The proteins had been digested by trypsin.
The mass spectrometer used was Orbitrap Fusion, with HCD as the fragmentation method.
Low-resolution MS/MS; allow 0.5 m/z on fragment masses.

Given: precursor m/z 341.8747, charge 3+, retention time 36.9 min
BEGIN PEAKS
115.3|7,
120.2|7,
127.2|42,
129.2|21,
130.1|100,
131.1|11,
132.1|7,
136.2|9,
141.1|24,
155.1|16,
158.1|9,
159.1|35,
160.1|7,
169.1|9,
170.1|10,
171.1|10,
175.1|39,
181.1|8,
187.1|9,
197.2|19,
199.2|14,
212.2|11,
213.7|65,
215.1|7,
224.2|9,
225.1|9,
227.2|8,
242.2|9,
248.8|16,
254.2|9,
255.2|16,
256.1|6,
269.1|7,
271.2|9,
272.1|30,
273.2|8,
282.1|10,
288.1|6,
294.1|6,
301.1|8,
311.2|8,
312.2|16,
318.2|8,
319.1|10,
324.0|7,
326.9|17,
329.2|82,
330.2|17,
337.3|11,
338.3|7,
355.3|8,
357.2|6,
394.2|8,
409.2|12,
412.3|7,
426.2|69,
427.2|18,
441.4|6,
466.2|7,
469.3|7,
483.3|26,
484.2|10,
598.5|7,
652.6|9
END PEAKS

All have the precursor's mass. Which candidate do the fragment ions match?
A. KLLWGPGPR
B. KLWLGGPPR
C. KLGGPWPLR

Candidate A.

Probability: 0.99
Fragment ions: 158.1 -> y1-NH3+; 159.1 -> imm. W; 175.1 -> y1+; 213.7 -> y4++; 224.2 -> b2-H2O+; 242.2 -> y5++ or b2+; 271.2 -> b4++; 272.1 -> y2+; 312.2 -> y3-NH3+; 329.2 -> y3+; 337.3 -> b3-H2O+; 355.3 -> b3+; 409.2 -> y4-NH3+; 426.2 -> y4+; 427.2 -> y4+ M+1; 466.2 -> y5-NH3+; 483.3 -> y5+; 484.2 -> y5+ M+1